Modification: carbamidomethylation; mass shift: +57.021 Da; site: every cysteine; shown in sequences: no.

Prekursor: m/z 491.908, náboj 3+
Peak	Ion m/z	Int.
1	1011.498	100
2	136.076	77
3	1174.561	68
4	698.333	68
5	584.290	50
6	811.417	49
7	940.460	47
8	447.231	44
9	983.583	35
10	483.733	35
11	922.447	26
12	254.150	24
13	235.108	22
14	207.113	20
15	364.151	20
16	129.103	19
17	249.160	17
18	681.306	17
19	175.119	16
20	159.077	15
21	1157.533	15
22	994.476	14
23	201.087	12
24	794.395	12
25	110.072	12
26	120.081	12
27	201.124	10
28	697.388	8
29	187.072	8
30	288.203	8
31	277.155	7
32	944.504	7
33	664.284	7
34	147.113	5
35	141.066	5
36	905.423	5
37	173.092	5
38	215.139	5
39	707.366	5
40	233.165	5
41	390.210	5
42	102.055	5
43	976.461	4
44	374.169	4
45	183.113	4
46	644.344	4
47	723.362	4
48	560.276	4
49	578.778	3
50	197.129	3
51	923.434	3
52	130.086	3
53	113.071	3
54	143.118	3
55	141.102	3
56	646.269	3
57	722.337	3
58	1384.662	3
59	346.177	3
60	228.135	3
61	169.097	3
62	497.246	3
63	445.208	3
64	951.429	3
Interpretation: (fo)-ASIYAEINHGTNR [0.20]; else AS(fo)IYAEINHGTNR [0.15]
The site of the modification is ambiguous.
Measured neutral mass: 1472.702 Da
Annotation, assuming the first: 175.119 = y1 | 390.210 = y3 | 447.231 = y4 | 584.290 = y5 | 698.333 = y6 | 811.417 = y7 | 940.460 = y8 | 1011.498 = y9 | 1174.561 = y10 | 187.072 = b2 | 681.306 = y6-NH3 | 794.395 = y7-NH3 | 922.447 = y8-H2O | 923.434 = y8-NH3 | 994.476 = y9-NH3 | 497.246 = y9-H2O^2+ | 1157.533 = y10-NH3 | 578.778 = y10-H2O^2+ | 445.208 = b4-H2O | 159.077 = a2 | 173.092 = internal AE-CO | 183.113 = internal SI-H2O | 201.087 = internal AE | 201.124 = internal SI | 207.113 = internal YA-CO | 228.135 = internal IN | 235.108 = internal YA | 249.160 = internal IY-CO | 277.155 = internal IY | 364.151 = internal YAE | 102.055 = Imm-E | 110.072 = Imm-H | 136.076 = Imm-Y

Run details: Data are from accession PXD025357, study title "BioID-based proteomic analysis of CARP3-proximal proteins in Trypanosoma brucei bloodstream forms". Species sampled: Trypanosoma brucei. Conditions of this sample: material: cells; time: bloodstream form. Proteins were cut into peptides with trypsin. Acquisition instrument: Q Exactive. The software merged each recognised isotope cluster into one peak at charge 1.